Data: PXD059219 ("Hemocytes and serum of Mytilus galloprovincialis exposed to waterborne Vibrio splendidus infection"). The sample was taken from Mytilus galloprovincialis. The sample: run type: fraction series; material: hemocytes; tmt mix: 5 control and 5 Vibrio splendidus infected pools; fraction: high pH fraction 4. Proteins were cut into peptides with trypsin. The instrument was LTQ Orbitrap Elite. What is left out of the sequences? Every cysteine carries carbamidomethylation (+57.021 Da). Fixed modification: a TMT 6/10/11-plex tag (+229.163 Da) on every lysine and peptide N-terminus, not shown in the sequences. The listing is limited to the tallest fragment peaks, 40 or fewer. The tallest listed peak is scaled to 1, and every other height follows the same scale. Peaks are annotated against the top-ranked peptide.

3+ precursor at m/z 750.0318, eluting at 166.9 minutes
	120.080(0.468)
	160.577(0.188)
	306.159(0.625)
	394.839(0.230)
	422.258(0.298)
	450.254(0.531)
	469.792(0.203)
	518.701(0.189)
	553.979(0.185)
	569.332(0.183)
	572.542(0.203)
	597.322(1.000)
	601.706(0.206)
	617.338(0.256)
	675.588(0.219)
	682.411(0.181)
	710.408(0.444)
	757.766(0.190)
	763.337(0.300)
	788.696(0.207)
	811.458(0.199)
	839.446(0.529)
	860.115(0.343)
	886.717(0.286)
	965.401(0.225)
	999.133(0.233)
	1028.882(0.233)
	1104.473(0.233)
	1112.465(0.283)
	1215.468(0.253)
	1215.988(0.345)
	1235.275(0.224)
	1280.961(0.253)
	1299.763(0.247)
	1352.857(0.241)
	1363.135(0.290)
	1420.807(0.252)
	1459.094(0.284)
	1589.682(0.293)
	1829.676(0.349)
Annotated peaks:
306.159 y2 +MR
763.337 y6
965.401 y8 +SD
1112.465 y9 +F
450.254 b2 +GY
597.322 b3 +F
710.408 b4 +I
839.446 b5 +E
422.258 a2
569.332 a3
682.411 a4
811.458 a5
120.080 imm F
Interpretation: GYFIEPTVFSDVNEDMR, 99%
Elemental formula: C98[13C]4H151N22[15N]O32S
Monoisotopic mass: 2247.0721 Da
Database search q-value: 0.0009
Protein match: Omega-crystallin (MGAL_10B023521, A0A8B6GKQ4)
Measured neutral mass: 2247.074 Da